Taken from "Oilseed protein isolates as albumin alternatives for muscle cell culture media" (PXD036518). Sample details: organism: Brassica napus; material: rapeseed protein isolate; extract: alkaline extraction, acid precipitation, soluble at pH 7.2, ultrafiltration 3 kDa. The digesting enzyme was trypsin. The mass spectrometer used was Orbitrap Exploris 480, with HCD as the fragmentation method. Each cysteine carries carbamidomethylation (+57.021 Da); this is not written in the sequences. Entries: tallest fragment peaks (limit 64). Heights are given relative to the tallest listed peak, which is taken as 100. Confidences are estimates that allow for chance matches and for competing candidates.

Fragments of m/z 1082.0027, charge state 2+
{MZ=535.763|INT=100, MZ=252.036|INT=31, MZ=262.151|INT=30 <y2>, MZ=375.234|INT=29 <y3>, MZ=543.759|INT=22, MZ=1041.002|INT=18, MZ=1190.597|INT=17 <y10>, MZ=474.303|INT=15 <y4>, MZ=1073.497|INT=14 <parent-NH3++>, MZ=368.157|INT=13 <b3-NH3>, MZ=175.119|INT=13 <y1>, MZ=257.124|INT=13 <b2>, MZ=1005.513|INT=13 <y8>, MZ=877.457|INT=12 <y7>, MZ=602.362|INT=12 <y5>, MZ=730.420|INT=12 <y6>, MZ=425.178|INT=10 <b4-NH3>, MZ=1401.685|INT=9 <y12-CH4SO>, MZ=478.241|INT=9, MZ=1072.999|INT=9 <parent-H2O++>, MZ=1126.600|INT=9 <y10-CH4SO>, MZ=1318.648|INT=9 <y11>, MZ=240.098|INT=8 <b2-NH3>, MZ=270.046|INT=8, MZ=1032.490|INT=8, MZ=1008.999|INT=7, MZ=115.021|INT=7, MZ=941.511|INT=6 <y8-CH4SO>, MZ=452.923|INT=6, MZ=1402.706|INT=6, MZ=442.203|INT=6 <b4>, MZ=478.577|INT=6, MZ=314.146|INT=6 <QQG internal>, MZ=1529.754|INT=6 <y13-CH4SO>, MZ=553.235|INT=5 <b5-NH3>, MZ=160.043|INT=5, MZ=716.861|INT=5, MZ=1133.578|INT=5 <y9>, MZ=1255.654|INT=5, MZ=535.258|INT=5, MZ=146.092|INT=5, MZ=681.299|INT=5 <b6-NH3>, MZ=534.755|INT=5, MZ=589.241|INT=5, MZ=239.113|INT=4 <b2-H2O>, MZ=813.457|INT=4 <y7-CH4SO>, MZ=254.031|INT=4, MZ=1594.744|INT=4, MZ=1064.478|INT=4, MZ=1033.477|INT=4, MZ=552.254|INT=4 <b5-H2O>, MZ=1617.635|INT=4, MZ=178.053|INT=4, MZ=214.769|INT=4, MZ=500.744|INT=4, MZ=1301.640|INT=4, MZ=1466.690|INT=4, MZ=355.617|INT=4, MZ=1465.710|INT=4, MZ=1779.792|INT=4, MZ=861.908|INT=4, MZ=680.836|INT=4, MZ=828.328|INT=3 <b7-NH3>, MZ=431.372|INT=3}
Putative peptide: QQQGQQM[Oxidation]QGQQM[Oxidation]QQVISR
Conf.: 0.99
Modifications: oxidation on M7 and oxidation on M12
Molecular formula: C84H143N31O32S2
Calculated mass: 2161.9957 Da
Error: -2.2 ppm
Matched intensity: 48%
Neutral mass: 2161.991 Da
Order not fixed by the main ion series: Q3-G4, Q5-M7